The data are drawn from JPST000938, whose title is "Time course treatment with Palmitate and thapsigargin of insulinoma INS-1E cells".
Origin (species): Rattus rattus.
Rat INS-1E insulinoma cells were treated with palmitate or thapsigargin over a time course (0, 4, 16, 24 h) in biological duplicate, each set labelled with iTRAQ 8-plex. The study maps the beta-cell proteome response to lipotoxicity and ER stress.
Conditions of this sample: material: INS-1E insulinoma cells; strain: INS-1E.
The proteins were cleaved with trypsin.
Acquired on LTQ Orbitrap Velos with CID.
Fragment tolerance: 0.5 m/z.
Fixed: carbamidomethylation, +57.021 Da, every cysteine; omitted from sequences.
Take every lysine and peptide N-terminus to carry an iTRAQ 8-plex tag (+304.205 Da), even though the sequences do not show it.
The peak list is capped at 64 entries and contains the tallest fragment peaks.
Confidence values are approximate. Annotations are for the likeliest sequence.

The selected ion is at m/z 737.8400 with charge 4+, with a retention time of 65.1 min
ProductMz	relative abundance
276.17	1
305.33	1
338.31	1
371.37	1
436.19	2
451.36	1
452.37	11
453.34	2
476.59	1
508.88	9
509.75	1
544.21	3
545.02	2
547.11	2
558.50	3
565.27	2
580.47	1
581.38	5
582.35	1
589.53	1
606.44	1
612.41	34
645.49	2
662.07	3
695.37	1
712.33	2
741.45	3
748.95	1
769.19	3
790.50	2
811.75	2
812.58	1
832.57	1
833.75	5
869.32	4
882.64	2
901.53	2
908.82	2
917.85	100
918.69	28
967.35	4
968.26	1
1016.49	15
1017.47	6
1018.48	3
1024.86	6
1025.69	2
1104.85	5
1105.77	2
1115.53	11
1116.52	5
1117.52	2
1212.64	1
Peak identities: 452.37 b1, 453.34 b1 iso1, 508.88 b5(2+), 581.38 b2, 582.35 b2 iso1, 612.41 y15(3+), 662.07 y10(2+), 741.45 b3, 769.19 y12(2+), 833.75 y13(2+), 869.32 y14(2+), 917.85 y15(2+), 967.35 y16(2+), 1016.49 b5, 1017.47 b5 iso1, 1024.86 y17(2+), 1104.85 y18(2+), 1115.53 b6, 1116.52 b6 iso1
Possible sequences:
* M[Oxidation]ECCDVPAETLYDVLHDIEYR (0.99)
Chemical formula: C119[13C]7H194N31[15N]O43S3 | Mass error: -1.2 ppm | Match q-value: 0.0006 | Protein match: StAR-related lipid transfer domain containing 10 (Stard10, Q5BJN1) | Location: 147-167